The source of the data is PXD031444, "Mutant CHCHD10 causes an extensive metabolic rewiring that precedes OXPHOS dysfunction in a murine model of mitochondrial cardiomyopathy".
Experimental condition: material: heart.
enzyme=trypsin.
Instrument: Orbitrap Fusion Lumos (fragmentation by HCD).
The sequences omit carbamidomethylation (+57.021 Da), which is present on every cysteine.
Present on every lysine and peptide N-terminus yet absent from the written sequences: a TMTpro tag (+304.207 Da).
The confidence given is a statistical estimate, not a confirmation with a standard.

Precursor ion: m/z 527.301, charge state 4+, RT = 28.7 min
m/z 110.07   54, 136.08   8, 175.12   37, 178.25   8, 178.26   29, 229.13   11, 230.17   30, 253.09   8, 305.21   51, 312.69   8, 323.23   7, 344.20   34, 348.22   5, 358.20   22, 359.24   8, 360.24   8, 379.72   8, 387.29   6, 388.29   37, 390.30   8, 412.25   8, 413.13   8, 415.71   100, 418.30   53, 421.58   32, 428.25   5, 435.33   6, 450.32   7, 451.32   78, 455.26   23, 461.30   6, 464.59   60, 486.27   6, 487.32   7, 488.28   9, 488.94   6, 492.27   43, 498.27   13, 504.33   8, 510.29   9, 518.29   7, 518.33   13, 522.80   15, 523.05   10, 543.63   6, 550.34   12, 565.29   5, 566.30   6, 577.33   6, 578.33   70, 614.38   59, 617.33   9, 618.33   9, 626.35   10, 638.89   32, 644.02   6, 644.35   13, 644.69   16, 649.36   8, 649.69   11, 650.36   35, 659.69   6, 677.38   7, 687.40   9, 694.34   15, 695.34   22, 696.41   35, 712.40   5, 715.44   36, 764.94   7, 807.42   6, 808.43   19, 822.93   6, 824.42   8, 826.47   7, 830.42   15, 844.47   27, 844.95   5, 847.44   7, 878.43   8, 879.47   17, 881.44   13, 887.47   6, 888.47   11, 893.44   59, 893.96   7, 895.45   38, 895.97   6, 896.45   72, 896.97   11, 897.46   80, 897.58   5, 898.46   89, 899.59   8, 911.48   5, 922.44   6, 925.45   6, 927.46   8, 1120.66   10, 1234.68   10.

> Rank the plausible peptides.
1) LCHDKETYK | secure, 99%

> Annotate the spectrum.
110.07	Imm-H
136.08	Imm-Y
305.21	cleaved tag
358.20	b3++
390.30	a1
413.13	CHD internal
415.71	b4++
418.30	b1
421.58	b5+++
451.32	y1
464.59	b6+++
498.27	b7+++
510.29	y7+++
522.80	precursor-H2O++++
523.05	precursor-NH3++++
550.34	a2
578.33	b2
614.38	y2
638.89	y5++
677.38	DKE internal
687.40	a3
696.41	y6++
715.44	y3
764.94	y7++
826.47	y4-H2O
830.42	b4
844.47	y4
844.95	y8++

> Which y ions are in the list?
y1, y2, y3, y4, y5, y6, y7 and y8.

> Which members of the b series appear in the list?
b1, b2, b3, b4, b5, b6 and b7.

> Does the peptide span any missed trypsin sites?
Uncut after K5; total 1.